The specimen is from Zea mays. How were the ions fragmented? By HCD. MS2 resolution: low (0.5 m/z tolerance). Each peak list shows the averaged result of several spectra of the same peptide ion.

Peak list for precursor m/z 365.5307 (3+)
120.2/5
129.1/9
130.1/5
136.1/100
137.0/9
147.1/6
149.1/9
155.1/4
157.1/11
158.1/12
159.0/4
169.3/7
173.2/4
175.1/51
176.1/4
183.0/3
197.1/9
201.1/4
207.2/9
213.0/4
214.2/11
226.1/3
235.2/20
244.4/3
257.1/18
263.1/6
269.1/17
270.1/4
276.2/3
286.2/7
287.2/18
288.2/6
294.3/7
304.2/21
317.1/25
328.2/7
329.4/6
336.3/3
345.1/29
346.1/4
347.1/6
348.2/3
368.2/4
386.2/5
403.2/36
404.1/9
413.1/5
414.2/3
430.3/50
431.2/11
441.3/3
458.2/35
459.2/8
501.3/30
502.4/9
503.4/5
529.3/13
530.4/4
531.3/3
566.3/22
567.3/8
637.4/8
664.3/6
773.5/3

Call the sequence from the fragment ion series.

Precursor m/z 365.5307 at 3+ works out to 1093.570 Da neutral mass.

y series, C-terminal end first, starting from the mass of water plus a proton (19.018):
y1 175.1: +156.1 = R
y2 304.2: +129.1 = E
y3 403.2: +99.0 = V
y4 566.3: +163.1 = Y
y5 637.4: +71.1 = A
Spacing between the final y ion and MH+: 457.2 = residues left unassigned

The b series goes from the N-terminus, and its starting value is a proton (1.007):
b2 214.2: +213.2 = a gap (could be G + R, or N + V, in either order)
b3 345.1: +130.9 = M
b4 458.2: +113.1 = L/I
b5 529.3: +71.1 = A

Reading, N- to C-terminus: <213.2>MLAYVER (unresolved stretches are given as masses). L is written for L/I.

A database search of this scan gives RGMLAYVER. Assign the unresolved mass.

Gap 213.2 -> RG (213.123)
Its calculated mass is 1093.570 Da, and the precursor gives 1093.570.

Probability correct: 0.99
Peak labels: a1 (129.1); imm Y (136.1); y1-18 (157.1); y1-17 (158.1); y1 (175.1); b2-17 (197.1); b2 (214.2); y2-18 (286.2); y2-17 (287.2); y2 (304.2); a3 (317.1); b3-17 (328.2); b3 (345.1); y3-17 (386.2); y3 (403.2); y3 13C (404.1); b4 (458.2); b4 13C (459.2); b5 (529.3); b5 13C (530.4); y4 (566.3); y4 13C (567.3); y5 (637.4)